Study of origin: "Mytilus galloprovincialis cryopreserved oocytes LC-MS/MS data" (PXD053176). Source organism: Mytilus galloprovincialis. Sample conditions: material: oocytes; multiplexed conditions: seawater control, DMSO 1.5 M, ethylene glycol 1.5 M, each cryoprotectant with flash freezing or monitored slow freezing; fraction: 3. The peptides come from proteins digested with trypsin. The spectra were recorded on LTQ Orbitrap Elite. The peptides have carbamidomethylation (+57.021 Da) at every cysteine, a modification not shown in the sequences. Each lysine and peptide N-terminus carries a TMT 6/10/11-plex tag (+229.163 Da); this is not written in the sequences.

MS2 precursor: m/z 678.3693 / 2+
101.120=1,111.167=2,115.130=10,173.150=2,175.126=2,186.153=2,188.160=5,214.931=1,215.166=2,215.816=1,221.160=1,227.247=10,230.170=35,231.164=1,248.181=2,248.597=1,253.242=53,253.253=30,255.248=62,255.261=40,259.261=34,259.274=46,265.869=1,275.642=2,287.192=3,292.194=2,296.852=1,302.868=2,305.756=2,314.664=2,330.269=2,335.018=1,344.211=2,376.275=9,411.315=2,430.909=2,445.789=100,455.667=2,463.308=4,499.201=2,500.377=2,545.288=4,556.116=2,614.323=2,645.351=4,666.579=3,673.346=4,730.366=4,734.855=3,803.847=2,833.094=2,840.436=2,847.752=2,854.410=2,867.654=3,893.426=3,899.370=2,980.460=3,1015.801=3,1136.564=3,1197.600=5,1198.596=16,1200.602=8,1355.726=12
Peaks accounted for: cleaved tag = 230.170, b_1 = 287.192, b_2 = 344.211, y_1 = 376.275, y_2 = 463.308, b_5 = 545.288, a_6 = 645.351, b_6 = 673.346, b_7 = 730.366, b_8 = 893.426, b_9 = 980.460, parent = 1355.726
Best match: GGSGGQGYSK (90%)
Modified residues: only the fixed ones
Mass error: -0.5 ppm
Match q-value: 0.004
Protein match: GTPase (MGAL_10B069669, A0A8B6G060)
Protein positions: 44-53
Protein's organism: Mytilus galloprovincialis
Neutral mass: 1354.724 Da